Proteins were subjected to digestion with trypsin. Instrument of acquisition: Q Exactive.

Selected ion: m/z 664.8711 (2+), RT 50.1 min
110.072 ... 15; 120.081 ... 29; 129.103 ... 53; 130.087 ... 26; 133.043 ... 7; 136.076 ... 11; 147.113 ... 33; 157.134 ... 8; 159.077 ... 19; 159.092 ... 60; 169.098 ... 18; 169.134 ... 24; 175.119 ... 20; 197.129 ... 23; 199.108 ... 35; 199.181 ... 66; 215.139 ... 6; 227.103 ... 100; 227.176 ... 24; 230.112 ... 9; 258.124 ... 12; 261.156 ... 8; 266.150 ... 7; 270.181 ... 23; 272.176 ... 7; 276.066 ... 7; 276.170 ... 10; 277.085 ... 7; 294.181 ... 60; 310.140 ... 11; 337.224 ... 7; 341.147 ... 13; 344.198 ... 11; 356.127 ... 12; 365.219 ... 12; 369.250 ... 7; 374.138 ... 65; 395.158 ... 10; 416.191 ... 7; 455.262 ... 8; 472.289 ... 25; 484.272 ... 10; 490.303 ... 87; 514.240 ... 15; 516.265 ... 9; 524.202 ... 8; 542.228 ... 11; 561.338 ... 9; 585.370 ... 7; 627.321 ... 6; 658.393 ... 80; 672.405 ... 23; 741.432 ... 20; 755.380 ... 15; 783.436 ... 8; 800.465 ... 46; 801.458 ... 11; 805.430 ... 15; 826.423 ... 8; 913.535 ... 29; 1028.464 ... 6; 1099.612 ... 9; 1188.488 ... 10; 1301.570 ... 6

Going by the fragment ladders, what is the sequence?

The precursor m/z of 664.8711 at charge 2+ translates to a neutral mass of 1327.728 Da.

Beginning at water plus a proton (19.018), read the y ions from the C-terminus:
y1 175.119: +156.101 = R
y2 276.170: +101.051 = T
y4 472.289: +196.119 = a gap, perhaps P + V
y5 585.370: +113.081 = L/I
y6 672.405: +87.035 = S
y7 800.465: +128.060 = Q
y8 913.535: +113.070 = L/I
y9 1099.612: +186.077 = W
Last y -> MH+ (whole peptide): 229.12 = a gap, perhaps K + T, or Q + T

The b-ion series, read from the N-terminus, with a start of 1.007 (one proton):
b2 159.077: +158.070 = a gap, perhaps A + S, or G + T
b3 230.112: +71.035 = A
b4 416.191: +186.079 = W

The steps fix {158.070}AWLQSL{196.119}TR, where a mass stands for residues that they leave open. Read L as L or I.

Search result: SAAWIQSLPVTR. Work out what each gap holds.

158.070 Da is SA, whose residues add up to 158.069.
196.119 Da is PV, whose residues add up to 196.121.
Total: 1327.725 Da calculated, 1327.728 Da from the precursor.

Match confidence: very high
Annotated peaks:
159.092 W immonium
800.465 y7
913.535 y8
472.289 y4
672.405 y6
175.119 y1
159.077 b2
276.170 y2
1099.612 y9
230.112 b3
455.262 y4-NH3
783.436 y7-NH3
585.370 y5
416.191 b4
Apparently also in the isolation window: LILADGGKPENMIIC(+57.02)DSAGALHSDR (4+, m/z 664.08): b2 227.176, y4 514.240, y5 627.321, y7 755.380, y8 826.423